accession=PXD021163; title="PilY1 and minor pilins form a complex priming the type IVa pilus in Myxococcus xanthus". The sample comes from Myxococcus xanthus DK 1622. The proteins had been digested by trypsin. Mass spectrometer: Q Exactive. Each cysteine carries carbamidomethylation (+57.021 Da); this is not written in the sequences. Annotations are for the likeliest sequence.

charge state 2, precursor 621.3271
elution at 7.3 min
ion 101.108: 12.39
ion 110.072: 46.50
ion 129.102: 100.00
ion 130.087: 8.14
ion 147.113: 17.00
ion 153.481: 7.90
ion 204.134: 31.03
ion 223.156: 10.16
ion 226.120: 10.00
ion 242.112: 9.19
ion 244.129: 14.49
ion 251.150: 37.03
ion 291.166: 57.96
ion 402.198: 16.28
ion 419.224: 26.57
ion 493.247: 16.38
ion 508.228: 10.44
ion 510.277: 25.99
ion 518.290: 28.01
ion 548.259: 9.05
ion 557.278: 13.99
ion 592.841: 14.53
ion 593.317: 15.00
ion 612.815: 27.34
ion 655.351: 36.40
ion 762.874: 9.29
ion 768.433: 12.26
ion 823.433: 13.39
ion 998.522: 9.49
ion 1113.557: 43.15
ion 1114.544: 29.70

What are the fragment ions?
y1 at 147.113, y2 at 204.134, y3 at 291.166, y4 at 419.224, y5 at 518.290, y6 at 655.351, y7 at 768.433, y9 at 998.522, y10 at 1113.557, y10^2+ at 557.278, b2 at 244.129, b7 at 823.433, y1-H2O at 129.102, y1-NH3 at 130.087, y4-NH3 at 402.198, b2-H2O at 226.120, a1 at 101.108, prec-NH3^2+ at 612.815, int. IH-CO at 223.156, int. IH at 251.150, Imm-H at 110.072

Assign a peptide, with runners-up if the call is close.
{"KDETIHVQSGK": "99%"}

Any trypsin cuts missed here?
1 missed: after K1.